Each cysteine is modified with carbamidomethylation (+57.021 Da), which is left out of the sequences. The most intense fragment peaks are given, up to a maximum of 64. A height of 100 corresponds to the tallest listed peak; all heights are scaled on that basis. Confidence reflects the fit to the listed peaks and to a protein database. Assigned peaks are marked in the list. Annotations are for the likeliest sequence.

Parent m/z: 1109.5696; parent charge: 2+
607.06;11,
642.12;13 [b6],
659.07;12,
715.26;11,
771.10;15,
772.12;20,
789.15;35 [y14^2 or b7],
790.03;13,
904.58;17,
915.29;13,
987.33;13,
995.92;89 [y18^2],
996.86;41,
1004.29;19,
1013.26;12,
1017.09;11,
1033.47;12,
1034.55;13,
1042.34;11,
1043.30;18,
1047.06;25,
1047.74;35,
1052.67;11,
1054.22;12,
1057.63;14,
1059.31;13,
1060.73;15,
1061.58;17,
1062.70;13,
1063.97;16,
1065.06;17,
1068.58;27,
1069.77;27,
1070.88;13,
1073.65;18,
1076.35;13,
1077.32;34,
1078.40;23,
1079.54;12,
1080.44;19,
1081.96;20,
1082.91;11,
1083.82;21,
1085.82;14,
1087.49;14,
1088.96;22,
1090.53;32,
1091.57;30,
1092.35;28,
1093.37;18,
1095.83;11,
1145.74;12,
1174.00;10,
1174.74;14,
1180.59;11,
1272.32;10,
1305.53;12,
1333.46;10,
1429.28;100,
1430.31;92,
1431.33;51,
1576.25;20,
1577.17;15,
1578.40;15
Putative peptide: LNPTSEFPPGLEDTLVLTM(ox)K
Probability correct: 0.90
Mods: oxidation on M19
Chemical formula: C99H160N22O33S
Theoretical neutral mass: 2217.1239 Da
Precursor error: +0.3 ppm
Bonds covered: 2 of 19
Precursor neutral mass: 2217.125 Da

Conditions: The digest was prepared with trypsin. Frag. method: CID. Fragment m/z values are accurate only to about 0.5.